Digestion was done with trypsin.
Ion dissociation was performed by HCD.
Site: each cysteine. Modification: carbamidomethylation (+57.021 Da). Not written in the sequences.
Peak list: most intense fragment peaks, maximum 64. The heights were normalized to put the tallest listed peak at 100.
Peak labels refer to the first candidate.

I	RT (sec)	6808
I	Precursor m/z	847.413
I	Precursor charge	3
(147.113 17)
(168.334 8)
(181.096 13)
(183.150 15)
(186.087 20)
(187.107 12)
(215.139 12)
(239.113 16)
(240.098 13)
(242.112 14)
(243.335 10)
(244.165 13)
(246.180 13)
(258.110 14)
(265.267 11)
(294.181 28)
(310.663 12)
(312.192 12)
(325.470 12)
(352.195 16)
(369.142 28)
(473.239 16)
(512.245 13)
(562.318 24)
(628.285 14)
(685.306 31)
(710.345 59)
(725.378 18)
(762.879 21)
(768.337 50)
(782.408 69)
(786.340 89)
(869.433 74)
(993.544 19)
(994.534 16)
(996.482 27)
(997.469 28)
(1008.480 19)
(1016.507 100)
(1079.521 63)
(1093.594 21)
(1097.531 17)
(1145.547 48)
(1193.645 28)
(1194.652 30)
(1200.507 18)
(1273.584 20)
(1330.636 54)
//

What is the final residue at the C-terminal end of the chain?
That is lysine (K).

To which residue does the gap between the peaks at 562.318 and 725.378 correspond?
Difference 163.060, in line with tyrosine (Y) (residue mass 163.063).

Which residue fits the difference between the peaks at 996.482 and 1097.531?
The step is 101.049; threonine (T) has residue mass 101.048 and matches it.

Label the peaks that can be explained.
147.113: y1 +K; 246.180: y2 +V; 562.318: y5 +STQ; 725.378: y6 +Y; 782.408: y7 +G; 869.433: y8 +S; 1016.507: y9 +F; 1145.547: y10 +E; 1273.584: y11 +Q; 1330.636: y12 +G; 239.113: b2 +TH; 352.195: b3 +L; 685.306: b6 +M(ox)DA; 786.340: b7 +T; 996.482: b9 +PL; 1097.531: b10 +T; 762.879: b14^2; 768.337: b7-H2O; 1079.521: b10-H2O; 186.087: internal-GQ; 215.139: internal-LT; 240.098: internal-QE-H2O; 258.110: internal-QE; 294.181: internal-TPL-H2O; 312.192: internal-TPL

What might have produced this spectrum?
THLM(ox)DATPLTLGQEFSGYSTQVK
Estimated confidence: 99%

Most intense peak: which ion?
Ion y9 is the peak at m/z 1016.507: the last 9 residues (FSGYSTQVK), charge 1+.

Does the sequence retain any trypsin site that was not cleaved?
No missed sites.

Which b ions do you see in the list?
b2, b3, b6, b7, b9, b10 and b14.